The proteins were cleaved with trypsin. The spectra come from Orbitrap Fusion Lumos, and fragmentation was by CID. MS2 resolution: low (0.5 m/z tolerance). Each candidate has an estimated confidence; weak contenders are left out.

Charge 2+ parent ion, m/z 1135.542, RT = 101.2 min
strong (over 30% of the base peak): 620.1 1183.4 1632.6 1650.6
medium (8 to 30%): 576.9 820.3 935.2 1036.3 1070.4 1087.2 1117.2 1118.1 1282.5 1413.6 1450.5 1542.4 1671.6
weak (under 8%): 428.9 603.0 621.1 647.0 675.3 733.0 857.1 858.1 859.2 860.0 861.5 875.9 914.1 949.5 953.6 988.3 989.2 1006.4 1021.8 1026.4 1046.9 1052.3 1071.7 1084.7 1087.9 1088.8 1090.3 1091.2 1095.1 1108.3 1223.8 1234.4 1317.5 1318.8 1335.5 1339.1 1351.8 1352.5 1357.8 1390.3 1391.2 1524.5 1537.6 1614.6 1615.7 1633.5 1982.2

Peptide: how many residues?
Number of residues: 20.

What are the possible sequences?
  VQNSGLEEMVFTDSIPYANR - very strong

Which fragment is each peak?
428.9 b4
603.0 y5-NH3
620.1 y5
621.1 y5 M+1
733.0 y6
820.3 y7
857.1 b8
935.2 y8
988.3 b9
1021.8 y18++
1036.3 y9
1070.4 b10-NH3
1087.2 b10
1183.4 y10
1234.4 b11
1282.5 y11
1317.5 b12-H2O
1335.5 b12
1413.6 y12
1450.5 b13
1524.5 y13-H2O
1537.6 b14
1542.4 y13
1632.6 b15-H2O
1650.6 b15
1671.6 y14

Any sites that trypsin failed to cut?
It has none.

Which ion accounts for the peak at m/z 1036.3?
The ion observed at m/z 1036.3 is y9. It represents the last 9 residues (TDSIPYANR), charge 1+.

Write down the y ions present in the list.
y5, y6, y7, y8, y9, y10, y11, y12, y13, y14 and y18.

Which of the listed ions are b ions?
b4, b8, b9, b10, b11, b12, b13, b14 and b15.